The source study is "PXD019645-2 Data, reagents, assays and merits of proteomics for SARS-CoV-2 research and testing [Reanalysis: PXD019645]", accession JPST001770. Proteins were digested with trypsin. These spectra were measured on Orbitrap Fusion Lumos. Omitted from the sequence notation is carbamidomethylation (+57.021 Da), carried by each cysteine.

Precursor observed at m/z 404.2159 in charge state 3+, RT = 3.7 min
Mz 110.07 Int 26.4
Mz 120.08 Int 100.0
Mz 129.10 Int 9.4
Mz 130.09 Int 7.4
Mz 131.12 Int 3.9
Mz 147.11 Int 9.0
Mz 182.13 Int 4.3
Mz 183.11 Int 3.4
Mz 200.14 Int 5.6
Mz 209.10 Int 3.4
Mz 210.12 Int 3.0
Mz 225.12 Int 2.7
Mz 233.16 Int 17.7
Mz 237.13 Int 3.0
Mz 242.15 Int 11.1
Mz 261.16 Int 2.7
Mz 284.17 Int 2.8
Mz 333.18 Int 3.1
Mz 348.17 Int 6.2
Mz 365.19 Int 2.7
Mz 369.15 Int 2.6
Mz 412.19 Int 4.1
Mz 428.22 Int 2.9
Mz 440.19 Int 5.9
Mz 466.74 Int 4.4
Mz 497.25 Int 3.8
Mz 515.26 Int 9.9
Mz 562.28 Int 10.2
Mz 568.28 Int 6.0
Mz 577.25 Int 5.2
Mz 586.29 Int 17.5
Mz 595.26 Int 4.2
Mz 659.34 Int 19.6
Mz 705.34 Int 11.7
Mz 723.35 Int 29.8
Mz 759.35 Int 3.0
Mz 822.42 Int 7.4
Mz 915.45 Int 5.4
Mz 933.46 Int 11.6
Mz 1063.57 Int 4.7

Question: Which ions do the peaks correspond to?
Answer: [(147.11, "y1"), (284.17, "y2"), (428.22, "y4"), (515.26, "y5"), (586.29, "y6"), (723.35, "y7"), (822.42, "y8"), (1063.57, "y10"), (261.16, "b2"), (129.10, "y1-H2O"), (130.09, "y1-NH3"), (497.25, "y5-H2O"), (568.28, "y6-H2O"), (705.34, "y7-H2O"), (933.46, "y9-NH3"), (466.74, "y9-H2O^2+"), (233.16, "a2"), (209.10, "internal HA"), (237.13, "internal VH"), (242.15, "internal LQ"), (365.19, "internal QVH"), (369.15, "internal SSGH"), (110.07, "imm H"), (120.08, "imm F")]

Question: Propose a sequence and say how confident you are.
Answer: FLQVHASSGHK (confident)

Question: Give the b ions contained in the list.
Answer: b2.

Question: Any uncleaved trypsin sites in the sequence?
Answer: No.

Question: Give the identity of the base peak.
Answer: At m/z 120.08: imm F, corresponding to the immonium ion of phenylalanine.